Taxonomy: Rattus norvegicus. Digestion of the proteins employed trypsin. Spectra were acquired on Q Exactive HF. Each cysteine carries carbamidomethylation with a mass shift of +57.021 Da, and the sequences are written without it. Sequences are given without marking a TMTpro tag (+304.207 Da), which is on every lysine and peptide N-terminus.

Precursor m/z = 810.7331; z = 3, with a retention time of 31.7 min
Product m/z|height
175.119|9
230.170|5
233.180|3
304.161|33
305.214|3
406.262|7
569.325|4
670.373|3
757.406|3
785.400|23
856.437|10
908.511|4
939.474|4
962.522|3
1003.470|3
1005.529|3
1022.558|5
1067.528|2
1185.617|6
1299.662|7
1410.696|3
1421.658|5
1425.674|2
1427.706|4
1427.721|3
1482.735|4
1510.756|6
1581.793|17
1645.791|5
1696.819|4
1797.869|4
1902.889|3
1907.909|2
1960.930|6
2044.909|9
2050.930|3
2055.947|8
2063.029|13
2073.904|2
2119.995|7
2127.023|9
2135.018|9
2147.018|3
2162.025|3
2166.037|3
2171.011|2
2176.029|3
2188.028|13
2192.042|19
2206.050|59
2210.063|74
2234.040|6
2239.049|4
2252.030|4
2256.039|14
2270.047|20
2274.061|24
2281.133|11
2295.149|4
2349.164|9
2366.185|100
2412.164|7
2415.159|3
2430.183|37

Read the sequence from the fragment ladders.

Since the precursor at m/z 810.7331 has charge 3+, its neutral mass is 2429.177 Da.

The y ladder begins at 19.018 (water plus a proton) and is read from the C-terminus:
y1 175.119: +156.101 = R
y2 304.161: +129.042 = E
y(n) 908.511: +604.350 = a stretch of undetermined residues
y(n) 1022.558: +114.047 = N
y(n) 1185.617: +163.059 = Y
y(n) 1299.662: +114.045 = N
y(n) 1427.721: +128.059 = Q
y(n) 1645.791: +218.070 = possibly A + M(+15.99), or M + S
Last y -> MH+ (whole peptide): 784.39 = a stretch of undetermined residues

b series (read from the N-terminus; start 1.007, a proton):
b1 406.262: +405.255 = T with the terminal +304.21
b2 569.325: +163.063 = Y
b3 670.373: +101.048 = T
b4 785.400: +115.027 = D
b5 856.437: +71.037 = A
b6 1003.470: +147.033 = M(+15.99)
b(n) 2127.023: +1123.553 = a stretch of undetermined residues
Subtracting water and the last b ion from MH+: 285.15 = possibly E + R, or V + W

From these steps alone: TYTDAM[+15.9949]QNYN<604.350>ER.

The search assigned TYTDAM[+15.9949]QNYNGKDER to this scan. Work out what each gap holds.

Gap 604.350 -> GK[+304.2071]D (604.351)
Its calculated mass is 2429.178 Da, and the precursor gives 2429.177.

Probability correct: 0.99
Peak annotations: 175.119 = y1 +R; 304.161 = y2 +E; 908.511 = y5 +GKD; 1022.558 = y6 +N; 1185.617 = y7 +Y; 1299.662 = y8 +N; 1427.721 = y9 +Q; 1645.791 = y11 +AM[+15.9949]; 406.262 = b1 +T; 569.325 = b2 +Y; 670.373 = b3 +T; 785.400 = b4 +D; 856.437 = b5 +A; 1003.470 = b6 +M[+15.9949]; 2127.023 = b13; 1005.529 = y6-NH3; 1410.696 = y9-NH3; 1510.756 = y10-CH4SO; 1581.793 = y11-CH4SO; 1696.819 = y12-CH4SO; 1797.869 = y13-CH4SO; 1960.930 = y14-CH4SO; 939.474 = b6-CH4SO; 1067.528 = b7-CH4SO; 2063.029 = b13-CH4SO; 2239.049 = b14-NH3; 757.406 = a4; 2430.183 = p; 305.214 = intact tag